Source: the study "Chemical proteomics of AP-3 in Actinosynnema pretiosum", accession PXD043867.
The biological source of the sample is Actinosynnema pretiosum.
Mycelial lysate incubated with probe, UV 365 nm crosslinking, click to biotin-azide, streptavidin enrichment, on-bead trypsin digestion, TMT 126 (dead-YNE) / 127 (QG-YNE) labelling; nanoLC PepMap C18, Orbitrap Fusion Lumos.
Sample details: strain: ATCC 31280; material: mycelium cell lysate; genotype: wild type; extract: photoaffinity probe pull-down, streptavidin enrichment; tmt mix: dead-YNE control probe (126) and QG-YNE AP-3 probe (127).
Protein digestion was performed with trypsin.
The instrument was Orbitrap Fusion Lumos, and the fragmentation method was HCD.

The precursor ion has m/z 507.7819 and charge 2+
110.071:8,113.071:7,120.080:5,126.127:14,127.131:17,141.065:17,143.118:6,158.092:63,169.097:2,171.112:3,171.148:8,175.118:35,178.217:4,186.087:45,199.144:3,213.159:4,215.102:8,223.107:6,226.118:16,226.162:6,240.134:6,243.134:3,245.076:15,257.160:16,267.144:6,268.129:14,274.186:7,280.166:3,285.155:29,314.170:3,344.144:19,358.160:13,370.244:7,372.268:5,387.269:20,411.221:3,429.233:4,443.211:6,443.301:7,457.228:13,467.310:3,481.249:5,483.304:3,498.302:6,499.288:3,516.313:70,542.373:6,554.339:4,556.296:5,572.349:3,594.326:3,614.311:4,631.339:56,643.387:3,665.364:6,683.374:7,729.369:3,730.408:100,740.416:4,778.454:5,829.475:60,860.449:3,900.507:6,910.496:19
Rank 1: NAVVDELVR [99%]
Mods: none
Elemental formula: C43H75N13O15
Precursor mass error: -1.3 ppm
Explained intensity: 75%
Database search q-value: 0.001
Neutral mass: 1013.549 Da
Order taken from the database: none
Assigned peaks:
y1 175.12
y2 274.19
y3 387.27
y4 516.31
y5 631.34
y6 730.41
y7 829.48
y8 900.51
b2 186.09
b3 285.16
y3-NH3 370.24
y4-H2O 498.30
y4-NH3 499.29
y5-NH3 614.31
b3-H2O 267.14
b3-NH3 268.13
a2 158.09
a3 257.16
int AV-CO 143.12
int AV 171.11
int VV-CO 171.15
int VV 199.14
int LV 213.16
int VD 215.10
int EL 243.13
int DE 245.08
int VVD 314.17
int VDE 344.14
int DEL 358.16
int VVDE 443.21
int VDEL 457.23